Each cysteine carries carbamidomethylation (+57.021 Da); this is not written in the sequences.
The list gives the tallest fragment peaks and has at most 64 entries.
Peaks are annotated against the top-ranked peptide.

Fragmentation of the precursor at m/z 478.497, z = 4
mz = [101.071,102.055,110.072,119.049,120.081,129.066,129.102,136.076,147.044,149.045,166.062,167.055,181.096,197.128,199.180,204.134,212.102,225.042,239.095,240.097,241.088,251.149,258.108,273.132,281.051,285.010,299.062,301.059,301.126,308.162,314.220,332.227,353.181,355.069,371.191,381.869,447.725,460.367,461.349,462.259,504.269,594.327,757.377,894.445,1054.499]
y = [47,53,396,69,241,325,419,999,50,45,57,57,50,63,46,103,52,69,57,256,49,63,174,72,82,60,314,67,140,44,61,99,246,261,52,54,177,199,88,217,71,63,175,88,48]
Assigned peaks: 101.071 [imm Q], 102.055 [a1], 110.072 [imm H], 120.081 [imm F], 129.102 [y1-H2O], 136.076 [imm Y], 204.134 [y2], 240.097 [b2-H2O], 251.149 [internal-IH], 258.108 [b2], 314.220 [y3-H2O], 332.227 [y3], 353.181 [b3-H2O], 371.191 [b3], 447.725 [y7++], 504.269 [y8++], 594.327 [y5], 894.445 [y7]
Possible peptides:
  EQLYQEIIHYFDKGK | 99%
Monoisotopic mass: 1909.9574 Da | Explained intensity: 56% | Backbone bonds with an ion: 7 of 14 | Protein match: Dedicator of cytokinesis protein 1 (DOCK1, Q14185) | Species: Homo sapiens | Residues whose order the peaks leave open: E1-Q2, Y4-I7, H9-Y10, F11-D12, G14-K15

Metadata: The sample was sourced from Homo sapiens. Sample details: material: fibroblast cells; treatment: interleukin 1-beta; extract: nuclear protein fraction; method: data-dependent LC-MS/MS, Q Exactive, label-free. Protease used: trypsin. Fragmentation was carried out by HCD.